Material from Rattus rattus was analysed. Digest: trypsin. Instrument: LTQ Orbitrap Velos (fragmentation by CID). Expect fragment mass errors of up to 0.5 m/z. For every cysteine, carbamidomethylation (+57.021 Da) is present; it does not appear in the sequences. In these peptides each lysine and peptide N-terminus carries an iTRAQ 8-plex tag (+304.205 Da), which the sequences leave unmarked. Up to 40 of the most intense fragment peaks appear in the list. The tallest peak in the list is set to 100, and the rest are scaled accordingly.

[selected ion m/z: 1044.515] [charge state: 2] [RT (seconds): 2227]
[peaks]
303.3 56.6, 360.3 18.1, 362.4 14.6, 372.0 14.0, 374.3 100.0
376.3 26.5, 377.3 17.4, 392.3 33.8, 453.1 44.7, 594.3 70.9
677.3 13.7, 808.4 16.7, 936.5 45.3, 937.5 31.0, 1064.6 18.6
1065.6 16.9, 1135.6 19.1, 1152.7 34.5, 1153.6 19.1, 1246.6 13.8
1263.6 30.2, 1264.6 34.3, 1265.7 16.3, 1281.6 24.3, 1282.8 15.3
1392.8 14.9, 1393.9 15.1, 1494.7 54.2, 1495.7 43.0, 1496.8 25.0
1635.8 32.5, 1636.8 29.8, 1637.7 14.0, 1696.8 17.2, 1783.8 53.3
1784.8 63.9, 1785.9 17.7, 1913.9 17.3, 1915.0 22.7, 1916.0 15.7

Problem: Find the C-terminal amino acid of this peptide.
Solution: The residue is arginine (R).

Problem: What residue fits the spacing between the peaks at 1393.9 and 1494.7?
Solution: Delta = 100.8; match: threonine (T) (residue mass 101.0).

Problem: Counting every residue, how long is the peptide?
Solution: Peptide length = 15 residues.

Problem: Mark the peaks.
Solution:
392.3 → b(1)+
453.1 → y(3)+
594.3 → b(3)+
677.3 → b(4)-H2O+
808.4 → b(5)+
936.5 → b(6)+
1064.6 → b(7)+
1135.6 → y(9)-NH3+
1152.7 → y(9)+
1153.6 → y(9)+ M+1
1246.6 → b(9)-H2O+
1263.6 → y(10)-NH3+
1264.6 → b(9)+
1265.7 → b(9)+ M+1
1392.8 → b(10)+
1393.9 → y(11)+
1494.7 → y(12)+
1495.7 → y(12)+ M+1
1635.8 → b(12)+
1636.8 → b(12)+ M+1
1696.8 → y(14)+
1913.9 → b(14)+
1915.0 → b(14)+ M+1

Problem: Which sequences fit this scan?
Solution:
1) SSDTLQQSLQQDYDR: 0.99